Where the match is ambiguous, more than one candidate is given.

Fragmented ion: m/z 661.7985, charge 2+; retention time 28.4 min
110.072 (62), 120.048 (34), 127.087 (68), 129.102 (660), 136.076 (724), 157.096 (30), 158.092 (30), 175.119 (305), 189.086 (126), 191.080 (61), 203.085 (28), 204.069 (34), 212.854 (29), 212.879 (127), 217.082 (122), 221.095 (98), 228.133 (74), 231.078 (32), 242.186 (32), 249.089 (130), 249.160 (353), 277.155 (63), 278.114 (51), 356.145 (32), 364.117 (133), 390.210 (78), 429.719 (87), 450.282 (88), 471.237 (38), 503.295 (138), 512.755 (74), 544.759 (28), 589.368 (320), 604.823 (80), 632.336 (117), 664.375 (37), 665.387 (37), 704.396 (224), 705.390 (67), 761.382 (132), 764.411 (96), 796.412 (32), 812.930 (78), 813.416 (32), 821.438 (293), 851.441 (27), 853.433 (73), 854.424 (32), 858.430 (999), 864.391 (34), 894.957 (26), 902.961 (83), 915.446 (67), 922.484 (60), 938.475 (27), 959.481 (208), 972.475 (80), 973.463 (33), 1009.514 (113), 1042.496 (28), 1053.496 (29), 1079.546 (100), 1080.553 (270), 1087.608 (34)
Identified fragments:
175.119: y_1 +R
390.210: y_3 +SQ
503.295: y_4 +L
632.336: y_5 +E
761.382: y_6 +E
858.430: y_7 +P
429.719: y_7^2+
959.481: y_8 +T
217.082: b_2 +SE
364.117: b_3 +M[Oxidation]
158.092: y_1-NH3
471.237: y_8-H2O^2+
544.759: y_9-H2O^2+
189.086: a_2
356.145: internal PEE
Putative IDs: {"SEM[Oxidation]TPEELSQR": "near certain, 99%"}
Formula: C52H87N15O23S
Calculated mass: 1321.5820 Da
Precursor error: +0.3 ppm
Cleavages seen: 8 of 10
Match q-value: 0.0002
From protein: Small nuclear ribonucleoprotein Sm D2 (DPMN_094734, A0A9D4L5L1)
Protein positions: 10-20
Taxon: Dreissena polymorpha
Measured neutral mass: 1321.582 Da
Stretches of unproven order: S1-E2, S9-Q10

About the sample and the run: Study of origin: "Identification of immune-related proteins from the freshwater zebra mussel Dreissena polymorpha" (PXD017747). The analysed material came from Dreissena polymorpha. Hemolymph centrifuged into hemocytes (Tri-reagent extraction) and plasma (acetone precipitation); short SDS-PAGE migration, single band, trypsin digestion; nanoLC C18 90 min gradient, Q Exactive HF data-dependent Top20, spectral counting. Digestion of the proteins employed trypsin. Spectrometer: Q Exactive HF.